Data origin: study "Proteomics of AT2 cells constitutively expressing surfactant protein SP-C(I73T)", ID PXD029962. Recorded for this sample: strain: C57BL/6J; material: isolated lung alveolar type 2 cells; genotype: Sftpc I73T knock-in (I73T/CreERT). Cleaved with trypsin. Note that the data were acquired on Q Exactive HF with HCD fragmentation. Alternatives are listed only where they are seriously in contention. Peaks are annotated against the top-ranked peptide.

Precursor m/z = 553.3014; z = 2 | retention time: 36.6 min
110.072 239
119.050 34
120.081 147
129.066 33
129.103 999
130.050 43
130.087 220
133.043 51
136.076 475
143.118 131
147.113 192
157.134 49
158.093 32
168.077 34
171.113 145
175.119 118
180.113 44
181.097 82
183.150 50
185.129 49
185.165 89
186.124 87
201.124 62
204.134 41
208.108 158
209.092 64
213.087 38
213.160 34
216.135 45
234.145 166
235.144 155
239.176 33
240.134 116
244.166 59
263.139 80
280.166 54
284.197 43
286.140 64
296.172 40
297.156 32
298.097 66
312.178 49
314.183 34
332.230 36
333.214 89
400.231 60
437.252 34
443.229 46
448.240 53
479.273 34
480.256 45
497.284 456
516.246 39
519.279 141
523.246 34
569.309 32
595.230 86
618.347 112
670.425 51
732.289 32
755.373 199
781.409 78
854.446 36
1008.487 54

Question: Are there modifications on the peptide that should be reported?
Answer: None to report.

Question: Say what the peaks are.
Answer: y1 +K = 147.11, y2 +S = 234.15, y3 +V = 333.21, y4 +D = 448.24, y5 +A = 519.28, y6 +V = 618.35, y7 +Y = 781.41, y1-H2O = 129.10, y1-NH3 = 130.09, y2-H2O = 216.14, b2-H2O = 208.11, b2-NH3 = 209.09, b5-H2O = 569.31, b7-H2O = 755.37, b8-H2O = 854.45, internal-VAD = 286.14, immonium Y = 136.08

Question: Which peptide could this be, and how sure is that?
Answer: QPVYVADVSK 0.99

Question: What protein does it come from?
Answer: NADH dehydrogenase [ubiquinone] 1 alpha subcomplex subunit 9, mitochondrial (Ndufa9, Q9DC69), residues 238 to 247.